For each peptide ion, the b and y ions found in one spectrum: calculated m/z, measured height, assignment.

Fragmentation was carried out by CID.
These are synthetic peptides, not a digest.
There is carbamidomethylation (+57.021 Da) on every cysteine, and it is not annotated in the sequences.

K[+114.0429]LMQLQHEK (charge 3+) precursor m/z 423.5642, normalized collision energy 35
147.11 8 y1
207.11 2 y3++
244.14 6 b3++
271.14 3 y4++
276.16 15 y2
308.17 5 b4++
327.68 19 y5++
356.23 25 b2
364.71 14 b5++
391.71 18 y6++
413.21 18 y3
428.74 1 b6++
457.23 100 y7++
487.27 13 b3
497.27 20 b7++
513.77 20 y8++
541.27 30 y4
561.79 19 b8++
615.33 20 b4
654.36 20 y5
728.41 4 b5
782.42 4 y6
856.47 3 b6
913.46 2 y7
1026.54 2 y8

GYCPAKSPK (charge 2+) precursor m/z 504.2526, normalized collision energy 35
221.09 6 b2
244.17 6 y2
314.19 4 y6++
331.20 15 y3
381.12 27 b3
394.21 75 y7++
431.20 6 b8++
459.29 10 y4
475.74 8 y8++
478.18 8 b4
530.33 6 y5
549.21 6 b5
627.38 100 y6
677.31 4 b6
764.34 10 b7
787.41 23 y7
861.39 4 b8

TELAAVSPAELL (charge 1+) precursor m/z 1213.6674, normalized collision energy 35
486.26 2 b5
542.32 35 y5
585.32 6 b6
629.35 48 y6
672.36 14 b7
728.42 6 y7
769.41 1 b8
799.46 9 y8
840.45 7 b9
870.49 15 y9
969.49 47 b10
983.58 25 y10
1082.57 100 b11
1112.62 2 y11

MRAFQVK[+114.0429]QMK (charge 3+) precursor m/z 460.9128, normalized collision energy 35
147.11 9 y1
253.63 2 b4++
278.15 12 y2
288.15 4 b2
317.66 32 b5++
324.68 10 y4++
359.19 4 b3
367.19 10 b6++
374.21 24 y5++
406.21 29 y3
438.24 5 y6++
488.26 20 b7++
506.25 17 b4
511.78 2 y7++
547.29 3 y8++
552.29 10 b8++
617.81 32 b9++
625.35 9 y9++
634.31 100 b5
648.35 59 y4
733.38 29 b6
747.42 26 y5

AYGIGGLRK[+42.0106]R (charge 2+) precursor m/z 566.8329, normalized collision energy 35
175.12 18 y1
235.11 46 b2
292.13 100 b3
336.22 8 y5++
345.22 25 y2
364.73 15 y6++
394.72 1 b8++
405.21 8 b4
421.27 15 y7++
449.78 49 y8++
462.23 3 b5
479.78 3 b9++
501.33 10 y3
519.26 12 b6
531.31 31 y9++
614.41 5 y4
632.34 3 b7
671.43 9 y5
728.45 31 y6
788.44 24 b8
841.54 2 y7
898.56 10 y8
958.55 43 b9

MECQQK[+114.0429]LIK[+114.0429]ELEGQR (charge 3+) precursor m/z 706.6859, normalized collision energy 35
261.09 16 b2
301.67 2 y5++
303.18 5 y2
360.20 41 y3
366.19 1 y6++
421.12 15 b3
460.19 3 b6++
487.26 44 y7++
489.24 52 y4
516.73 15 b7++
543.80 50 y8++
549.18 9 b4
573.28 7 b8++
600.34 25 y9++
602.33 49 y5
677.24 29 b5
694.34 60 b9++
721.41 21 y10++
731.37 57 y6
758.87 17 b10++
785.44 11 y11++
815.41 36 b11++
849.47 10 y12++
879.93 50 b12++
908.44 11 b13++
919.38 16 b6
929.48 100 y13++
972.47 11 b14++
973.51 40 y7
994.00 28 y14++
1032.46 21 b7
1086.59 11 y8
1145.54 32 b8
1199.67 4 y9

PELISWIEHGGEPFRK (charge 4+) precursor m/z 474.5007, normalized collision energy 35
147.11 1 y1
183.12 2 y4+++
227.10 25 b2
245.14 1 y6+++
274.17 67 y4++
303.21 3 y2
309.83 12 y8+++
338.69 1 y5++
340.19 19 b3
352.85 4 y9+++
367.20 1 y6++
390.54 21 y10+++
395.71 15 y7++
450.28 10 y3
452.57 15 y11+++
453.27 15 b4
464.24 45 y8++
481.58 6 y12+++
519.27 36 y13+++
528.76 68 y9++
540.30 15 b5
547.34 18 y4
553.29 6 b9++
556.97 34 y14+++
581.80 3 b10++
583.63 10 b15+++
585.31 69 y10++
599.98 4 y15+++
610.31 5 b11++
674.83 50 b12++
676.38 1 y5
678.35 27 y11++
721.86 100 y12++
723.36 26 b13++
726.38 16 b6
778.40 11 y13++
790.42 5 y7
839.47 3 b7
968.51 2 b8

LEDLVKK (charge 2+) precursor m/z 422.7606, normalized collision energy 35
147.11 8 y1
243.13 35 b2
244.18 5 y4++
275.21 7 y2
301.70 3 y5++
358.16 17 b3
366.22 6 y6++
374.28 9 y3
471.24 6 b4
487.36 14 y4
570.31 13 b5
602.39 100 y5
698.41 3 b6
731.43 23 y6

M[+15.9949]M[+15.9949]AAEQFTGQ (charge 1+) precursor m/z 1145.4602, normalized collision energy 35
366.12 4 b3
437.15 9 b4
452.21 4 y4
566.19 29 b5
580.27 24 y5
694.25 53 b6
709.32 20 y6
780.35 20 y7
841.32 96 b7
851.39 36 y8
942.37 100 b8
998.42 3 y9
999.39 69 b9

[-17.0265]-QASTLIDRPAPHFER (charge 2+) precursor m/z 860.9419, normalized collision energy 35
371.16 3 b4
427.22 2 y7++
434.73 2 b8++
451.23 2 y3
484.24 5 b5
505.27 100 y8++
562.78 2 y9++
588.29 2 y4
597.32 3 b6
619.33 2 y10++
635.83 6 b12++
675.87 2 y11++
685.34 15 y5
709.36 3 b13++
726.39 3 y12++
756.38 4 y6
769.91 2 y13++
773.89 7 b14++
853.43 27 y7
868.45 7 b8
1009.53 3 y8
1036.54 14 b10
1133.59 2 b11
1270.65 5 b12
1417.72 2 b13
1546.76 15 b14

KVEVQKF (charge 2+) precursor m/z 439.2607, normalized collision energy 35
166.09 46 y1
228.17 20 b2
294.18 40 y2
325.68 2 y5++
356.72 23 b6++
357.21 48 b3
375.21 3 y6++
422.24 49 y3
456.28 31 b4
521.31 30 y4
584.34 71 b5
650.35 93 y5
712.44 80 b6
749.42 100 y6

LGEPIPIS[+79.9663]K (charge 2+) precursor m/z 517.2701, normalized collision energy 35
171.11 23 b2
300.16 64 b3
314.11 5 y2
319.17 6 y5++
367.70 8 y6++
397.21 5 b4
427.20 10 y3
432.22 11 y7++
460.73 6 y8++
510.29 49 b5
524.25 28 y4
607.34 2 b6
637.33 18 y5
720.43 7 b7
734.38 100 y6
863.43 2 y7
887.43 2 b8
920.45 5 y8

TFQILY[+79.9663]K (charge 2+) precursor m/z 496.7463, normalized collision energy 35
147.11 2 y1
249.12 69 b2
372.69 41 y5++
377.18 45 b3
390.14 49 y2
446.22 11 y6++
490.27 13 b4
503.23 42 y3
603.35 18 b5
616.31 100 y4
744.37 70 y5
846.38 7 b6
891.44 2 y6

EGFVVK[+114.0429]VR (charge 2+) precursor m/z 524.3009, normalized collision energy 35
175.12 14 y1
187.07 3 b2
274.19 27 y2
308.20 1 y4++
334.14 19 b3
357.73 8 y5++
387.71 5 b6++
431.27 14 y6++
433.21 15 b4
459.78 5 y7++
516.33 100 y3
532.28 5 b5
615.39 89 y4
714.46 30 y5
774.41 7 b6
861.53 3 y6
873.48 8 b7